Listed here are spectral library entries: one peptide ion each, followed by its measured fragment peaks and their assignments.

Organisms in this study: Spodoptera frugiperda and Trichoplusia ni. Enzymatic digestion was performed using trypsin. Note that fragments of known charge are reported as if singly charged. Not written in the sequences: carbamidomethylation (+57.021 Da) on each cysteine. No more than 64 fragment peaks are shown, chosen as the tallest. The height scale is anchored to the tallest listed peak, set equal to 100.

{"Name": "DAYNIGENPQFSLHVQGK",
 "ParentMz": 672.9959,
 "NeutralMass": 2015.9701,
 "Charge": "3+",
 "Mz": [110.072, 115.087, 120.081, 129.103, 130.087, 133.043, 136.076, 141.066, 141.102, 147.113, 155.082, 155.118, 159.077, 159.092, 159.113, 175.119, 183.113, 186.124, 187.072, 187.108, 200.140, 201.123, 204.135, 215.103, 215.138, 223.108, 226.119, 226.154, 228.135, 244.094, 244.166, 254.151, 262.140, 278.114, 301.114, 305.111, 314.170, 332.193, 350.134, 413.241, 431.262, 440.263, 464.176, 568.323, 695.375, 696.374, 710.361, 766.412, 767.411, 768.435, 826.461, 864.412, 896.457, 915.504, 923.511, 956.510, 971.451, 997.501, 1020.500, 1026.541, 1053.560, 1117.558, 1140.620, 1157.529],
 "h": [12, 7, 22, 21, 10, 17, 100, 4, 6, 18, 11, 8, 17, 10, 19, 21, 10, 5, 16, 10, 57, 5, 11, 8, 5, 6, 14, 5, 14, 9, 12, 7, 7, 22, 5, 4, 21, 7, 8, 5, 6, 5, 6, 9, 4, 6, 5, 5, 6, 12, 7, 5, 5, 14, 30, 5, 6, 9, 6, 5, 25, 52, 35, 8],
 "assignment": ["imm H", "", "imm F", "y1-H2O", "y1-NH3", "", "imm Y", "", "", "y1", "", "", "a2", "", "", "", "", "y2-H2O", "b2", "y2-NH3", "", "", "y2", "", "", "", "", "", "", "", "", "", "", "", "internal GEN", "", "", "y3", "b3", "", "y4", "", "b4", "y5", "", "", "internal PQFSLH", "", "", "y7", "", "", "", "y8", "", "", "", "", "", "y9-NH3", "", "", "y10", ""]}
Match probability: 0.99

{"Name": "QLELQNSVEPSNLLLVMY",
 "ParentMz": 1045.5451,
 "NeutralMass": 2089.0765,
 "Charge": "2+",
 "Mz": [120.080, 129.102, 133.086, 136.076, 147.112, 155.118, 175.119, 182.081, 185.165, 197.128, 199.180, 203.121, 213.159, 214.154, 225.123, 227.175, 228.134, 231.116, 239.106, 242.149, 243.133, 271.139, 281.125, 299.135, 313.120, 353.181, 354.165, 371.192, 384.227, 410.168, 412.220, 439.253, 467.249, 484.272, 497.307, 508.276, 523.254, 525.306, 541.264, 595.309, 612.333, 621.359, 638.386, 653.322, 671.336, 709.348, 778.374, 796.382, 841.401, 877.438, 894.464, 895.474, 896.484, 912.476, 982.515, 1023.506, 1024.499, 1041.515, 1124.608, 1322.632, 1339.651, 1434.715, 1452.729, 1707.905],
 "h": [20, 23, 25, 15, 14, 18, 28, 17, 14, 18, 9, 37, 20, 22, 14, 18, 10, 22, 15, 40, 10, 10, 45, 63, 38, 16, 25, 37, 13, 12, 67, 9, 18, 13, 11, 9, 18, 32, 19, 9, 13, 12, 21, 13, 9, 28, 12, 14, 14, 14, 13, 15, 16, 23, 14, 23, 40, 85, 13, 9, 25, 70, 100, 19],
 "assignment": ["", "", "", "imm Y", "", "", "", "y1", "internal LV-CO", "", "internal LL-CO", "internal VM-CO", "internal LV", "a2", "b2-NH3", "internal LL", "internal NL", "internal VM", "", "b2", "internal LE", "", "internal PSN-H2O", "internal PSN", "y2", "b3-H2O", "b3-NH3", "b3", "", "", "internal PSNL", "", "b4-NH3", "b4", "", "", "", "internal PSNLL", "", "b5-NH3", "b5", "", "internal PSNLLL", "", "", "b6-NH3", "", "b7-NH3", "", "", "b8-H2O", "", "", "b8", "", "b9-H2O", "b9-NH3", "b9", "", "b12-NH3", "b12", "b13-H2O", "b13", ""]}
Match probability: 0.99

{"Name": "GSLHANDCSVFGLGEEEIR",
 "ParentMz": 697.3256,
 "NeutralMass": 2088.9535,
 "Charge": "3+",
 "Mz": [110.072, 120.081, 129.103, 133.043, 143.118, 147.113, 157.061, 158.093, 159.077, 159.113, 166.087, 171.113, 174.066, 175.119, 177.102, 187.072, 205.097, 219.149, 259.092, 271.177, 288.203, 302.114, 315.203, 316.114, 367.208, 395.205, 399.661, 403.197, 408.174, 417.246, 438.173, 445.156, 466.242, 488.214, 546.289, 580.285, 657.319, 675.331, 695.310, 712.340, 715.331, 732.352, 764.330, 816.330, 833.352, 845.437, 851.366, 855.342, 885.443, 897.361, 902.458, 907.339, 914.380, 924.361, 942.373, 962.421, 995.438, 1013.451, 1023.429, 1041.442, 1049.527, 1148.599, 1199.537, 1245.532],
 "h": [13, 85, 3, 6, 11, 5, 3, 4, 3, 6, 5, 6, 5, 25, 4, 7, 10, 3, 5, 5, 30, 11, 11, 3, 5, 11, 3, 4, 3, 11, 6, 4, 11, 3, 22, 7, 3, 15, 22, 6, 4, 100, 5, 10, 22, 21, 9, 9, 3, 3, 74, 4, 3, 29, 21, 5, 3, 7, 14, 16, 68, 4, 3, 8],
 "assignment": ["imm H", "imm F", "", "imm C(cam)", "internal GL-CO", "", "", "y1-NH3", "internal GE-CO", "", "", "internal GL", "", "y1", "internal FG-CO", "internal GE", "internal FG", "", "internal EE", "y2-NH3", "y2", "", "", "internal GEE", "a4", "b4", "", "", "", "y3", "internal HAND", "internal GEEE", "b5", "", "y4", "b6", "y5-H2O", "y5", "b7", "", "y6-NH3", "y6", "b15-NH3++", "", "", "y7", "", "b8", "", "", "y8", "", "a9", "b9-H2O", "b9", "", "", "a10", "b10-H2O", "b10", "y9", "y10", "", "b12"]}
Match probability: 0.99

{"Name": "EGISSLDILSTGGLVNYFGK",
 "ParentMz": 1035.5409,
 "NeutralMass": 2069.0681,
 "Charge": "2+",
 "Mz": [110.071, 120.081, 129.103, 130.086, 136.076, 147.113, 156.077, 169.097, 175.119, 183.149, 186.123, 187.071, 201.123, 204.134, 211.144, 229.118, 252.134, 254.150, 270.146, 282.108, 282.144, 300.119, 300.156, 316.149, 318.131, 341.219, 351.203, 369.176, 369.214, 379.234, 403.182, 413.200, 420.186, 438.197, 454.302, 456.210, 464.288, 482.300, 514.267, 516.268, 532.183, 551.280, 577.368, 595.380, 611.281, 628.308, 666.311, 684.315, 695.244, 702.330, 727.377, 797.401, 897.483, 954.507, 1055.556, 1087.479, 1088.461, 1142.583, 1152.453, 1201.544, 1255.663, 1265.544, 1483.772, 1528.742],
 "h": [17, 23, 26, 16, 22, 26, 19, 31, 23, 54, 18, 37, 36, 50, 42, 19, 69, 35, 88, 21, 30, 38, 35, 25, 15, 17, 100, 42, 35, 15, 46, 24, 26, 30, 16, 18, 18, 35, 47, 17, 16, 15, 14, 21, 20, 86, 14, 24, 23, 26, 43, 15, 17, 45, 35, 26, 18, 89, 15, 17, 60, 15, 30, 46],
 "assignment": ["", "imm F", "y1-H2O", "y1-NH3", "imm Y", "y1", "", "", "", "", "y2-H2O", "b2", "internal IS", "y2", "", "internal LD", "", "", "", "", "b3-H2O", "", "b3", "internal SLD", "", "", "y3", "b4-H2O", "", "", "internal SSLD", "", "", "", "", "b5-H2O", "", "", "y4", "", "", "", "", "", "y5-NH3", "y5", "", "b7-H2O", "", "b7", "y6", "b8-H2O", "y8", "y9", "y10", "", "", "y11", "", "", "y12", "", "y14", ""]}
Match probability: 0.99

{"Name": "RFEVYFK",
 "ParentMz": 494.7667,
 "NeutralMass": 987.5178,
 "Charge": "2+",
 "Mz": [110.072, 112.087, 119.049, 120.081, 129.102, 130.086, 136.076, 143.118, 147.113, 157.108, 157.134, 169.134, 173.129, 174.055, 175.119, 185.129, 185.165, 191.118, 197.128, 201.123, 207.112, 217.133, 231.149, 235.107, 256.165, 259.156, 260.197, 276.170, 277.119, 277.155, 283.144, 287.151, 294.181, 304.177, 310.176, 333.188, 374.170, 388.196, 405.221, 416.193, 433.219, 457.244, 487.266, 504.294, 515.262, 516.282, 531.303, 532.288, 607.297, 618.321, 624.268, 650.333, 667.356, 678.326, 695.350, 770.357, 797.400, 802.436, 809.487, 814.424, 842.417, 859.444, 860.434, 988.523],
 "h": [12, 2, 2, 100, 56, 49, 68, 3, 53, 4, 5, 2, 2, 3, 7, 4, 2, 2, 2, 3, 2, 2, 2, 3, 2, 4, 3, 5, 2, 2, 4, 3, 24, 3, 2, 2, 3, 2, 4, 7, 35, 3, 2, 15, 6, 2, 3, 57, 2, 4, 2, 6, 53, 7, 61, 2, 6, 2, 6, 43, 13, 2, 6, 16],
 "assignment": ["", "imm R-NH3", "", "imm F", "y1-H2O", "y1-NH3", "imm Y", "", "y1", "", "", "", "", "", "", "", "", "", "", "", "", "", "", "", "", "", "", "y2-H2O", "internal FE", "y2-NH3", "", "b2-NH3", "y2", "b2", "", "", "", "", "a3", "b3-NH3", "b3", "y3", "", "a4", "b4-NH3", "", "", "b4", "", "", "", "", "a5", "b5-NH3", "b5", "", "", "", "", "a6", "b6", "", "", "parent"]}
Match probability: 0.99

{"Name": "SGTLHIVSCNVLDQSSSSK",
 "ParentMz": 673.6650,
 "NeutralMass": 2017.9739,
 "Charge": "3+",
 "Mz": [110.066, 110.074, 120.084, 129.105, 130.089, 133.046, 136.079, 145.101, 147.116, 174.059, 175.123, 185.169, 186.128, 201.128, 202.087, 216.102, 229.123, 234.149, 244.098, 244.170, 248.075, 251.155, 257.136, 275.081, 321.178, 329.133, 331.124, 339.202, 340.708, 362.112, 365.146, 408.210, 468.261, 478.242, 495.242, 496.252, 581.340, 605.289, 606.273, 609.336, 613.367, 623.300, 690.395, 708.405, 721.307, 738.326, 777.425, 777.431, 795.436, 846.447, 851.410, 870.450, 875.477, 937.454, 950.479, 955.466, 978.501, 983.539, 1012.536, 1051.490, 1069.507, 1123.561, 1168.580, 1345.720],
 "h": [9, 33, 12, 25, 9, 21, 31, 7, 18, 15, 14, 8, 10, 8, 8, 16, 6, 15, 15, 12, 14, 9, 7, 10, 22, 8, 6, 6, 7, 10, 9, 26, 9, 7, 26, 39, 12, 8, 24, 49, 25, 32, 8, 59, 6, 84, 16, 7, 19, 9, 100, 8, 20, 10, 9, 12, 14, 8, 11, 12, 49, 7, 17, 34],
 "assignment": ["", "", "", "", "", "", "", "", "", "", "", "", "", "", "", "", "", "", "", "", "", "", "", "internal CN", "y3", "", "internal DQS", "", "", "internal SCN", "", "y4", "a5", "b9++", "y5", "b5", "a6", "y6-H2O", "y6-NH3", "b6", "", "y6", "b7-H2O", "b7", "y7-NH3", "y7", "b8-H2O", "", "b8", "", "y8", "", "", "b9-H2O", "y9", "b9", "", "", "", "b10-H2O", "b10", "", "b11", ""]}
Match probability: 0.99